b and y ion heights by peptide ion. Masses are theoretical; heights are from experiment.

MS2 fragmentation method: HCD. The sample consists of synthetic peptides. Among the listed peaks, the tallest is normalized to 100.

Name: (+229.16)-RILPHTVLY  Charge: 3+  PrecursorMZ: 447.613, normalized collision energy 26
182.081 : 25 <y1>
295.165 : 20 <y2>
355.250 : 1 <b4 2+>
423.779 : 28 <b5 2+>
474.303 : 72 <b6 2+>
523.837 : 100 <b7 2+>
580.379 : 34 <b8 2+>
612.439 : 2 <b3>

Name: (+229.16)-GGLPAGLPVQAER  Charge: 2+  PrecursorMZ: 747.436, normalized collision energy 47
175.119 : 59 <y1>
287.192 : 27 <b1>
304.162 : 6 <y2>
344.213 : 100 <b2>
375.199 : 8 <y3>
457.297 : 65 <b3>
503.257 : 5 <y4>
554.350 : 4 <b4>
602.326 : 2 <y5>
625.387 : 13 <b5>
682.409 : 40 <b6>
699.378 : 12 <y6>
795.493 : 14 <b7>
812.462 : 2 <y7>
869.484 : 3 <y8>
940.521 : 3 <y9>
1037.574 : 9 <y10>

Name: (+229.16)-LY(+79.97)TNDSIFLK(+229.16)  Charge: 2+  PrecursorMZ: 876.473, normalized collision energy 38
343.254 : 55 <b1>
376.276 : 100 <y1>
489.360 : 44 <y2>
586.284 : 23 <b2>
636.428 : 47 <y3>
687.332 : 6 <b3>
749.512 : 9 <y4>
801.375 : 9 <b4>
916.401 : 35 <b5>
951.571 : 6 <y6>
1003.434 : 9 <b6>
1065.614 : 6 <y7>
1116.518 : 5 <b7>
1166.662 : 7 <y8>
1263.586 : 11 <b8>
1376.670 : 8 <b9>
1409.692 : 4 <y9>

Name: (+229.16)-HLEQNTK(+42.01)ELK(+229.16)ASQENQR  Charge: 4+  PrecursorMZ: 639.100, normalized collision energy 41
175.119 : 17 <y1>
184.118 : 7 <b1 2+>
240.660 : 5 <b2 2+>
303.178 : 4 <y2>
305.182 : 16 <b3 2+>
367.229 : 100 <b1>
369.211 : 16 <b4 2+>
417.220 : 17 <y3>
426.232 : 7 <b5 2+>
476.756 : 2 <b6 2+>
480.313 : 42 <b2>
546.263 : 8 <y4>
595.328 : 26 <y8 2+>
609.356 : 46 <b3>
651.870 : 35 <y9 2+>
674.322 : 9 <y5>
716.391 : 42 <y10 2+>
737.414 : 15 <b4>
761.354 : 17 <y6>
801.444 : 22 <y11 2+>
832.391 : 19 <y7>
851.457 : 10 <b5>
851.968 : 9 <y12 2+>
908.989 : 4 <y13 2+>
952.505 : 15 <b6>
1189.649 : 2 <y8>